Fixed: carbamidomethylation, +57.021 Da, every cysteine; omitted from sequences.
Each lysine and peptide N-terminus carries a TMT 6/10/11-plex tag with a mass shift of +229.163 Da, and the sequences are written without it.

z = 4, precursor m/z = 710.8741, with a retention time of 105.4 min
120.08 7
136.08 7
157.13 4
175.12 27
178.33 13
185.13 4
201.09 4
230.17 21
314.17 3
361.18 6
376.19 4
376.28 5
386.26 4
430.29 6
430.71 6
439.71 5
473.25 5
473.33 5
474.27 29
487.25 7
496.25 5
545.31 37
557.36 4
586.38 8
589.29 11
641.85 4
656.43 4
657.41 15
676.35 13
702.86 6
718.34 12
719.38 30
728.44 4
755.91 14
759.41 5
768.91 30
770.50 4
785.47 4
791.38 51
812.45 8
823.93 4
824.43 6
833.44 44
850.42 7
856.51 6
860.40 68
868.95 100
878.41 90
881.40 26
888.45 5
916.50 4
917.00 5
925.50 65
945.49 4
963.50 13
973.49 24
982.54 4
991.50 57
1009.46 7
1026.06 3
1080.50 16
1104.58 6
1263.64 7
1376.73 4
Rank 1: SLDMDSIIAEVKAQYEDIAN[Deamidated]R, probability 0.95
Modifications: deamidation on N20
Calculated monoisotopic mass: 2839.4679 Da
Cleavages seen: 18 of 20
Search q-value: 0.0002
From protein: Keratin, type II cytoskeletal 8 (KRT8, P05787)
Protein positions: 253-273
Taxon: Homo sapiens
Stretches of unproven order: S1-L2, A19-N20
Ion assignments:
120.08 7 ?
136.08 7 imm. Y
157.13 4 internal IA-28
175.12 27 y1
178.33 13 ?
185.13 4 internal IA
201.09 4 internal AE
230.17 21 intact tag
314.17 3 internal IAE
361.18 6 y3
376.19 4 ?
376.28 5 ?
386.26 4 ?
430.29 6 b2
430.71 6 ?
439.71 5 ?
473.25 5 ?
473.33 5 ?
474.27 29 y4
487.25 7 ?
496.25 5 ?
545.31 37 b3
557.36 4 internal KAQ
586.38 8 internal EVK
589.29 11 y5
641.85 4 ?
656.43 4 internal VKAQ
657.41 15 internal AEVK
676.35 13 b4
702.86 6 ?
718.34 12 y6
719.38 30 y10^2+
728.44 4 ?
755.91 14 ?
759.41 5 ?
768.91 30 y11^2+
770.50 4 ?
785.47 4 ?
791.38 51 b5
812.45 8 ?
823.93 4 ?
824.43 6 y12-18^2+
833.44 44 y12^2+
850.42 7 a6
856.51 6 ?
860.40 68 b6-18
868.95 100 y13^2+
878.41 90 b6
881.40 26 y7
888.45 5 ?
916.50 4 ?
917.00 5 ?
925.50 65 y14^2+
945.49 4 ?
963.50 13 a7
973.49 24 b7-18
982.54 4 ?
991.50 57 b7
1009.46 7 y8
1026.06 3 ?
1080.50 16 y9
1104.58 6 b8
1263.64 7 ?
1376.73 4 ?

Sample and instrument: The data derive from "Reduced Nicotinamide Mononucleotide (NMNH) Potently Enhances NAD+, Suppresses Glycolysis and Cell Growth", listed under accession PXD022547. organism=Homo sapiens. Sample details: material: cultured cells. Proteolysis was carried out with trypsin. The spectra come from Orbitrap Fusion Lumos, and fragmentation was by HCD.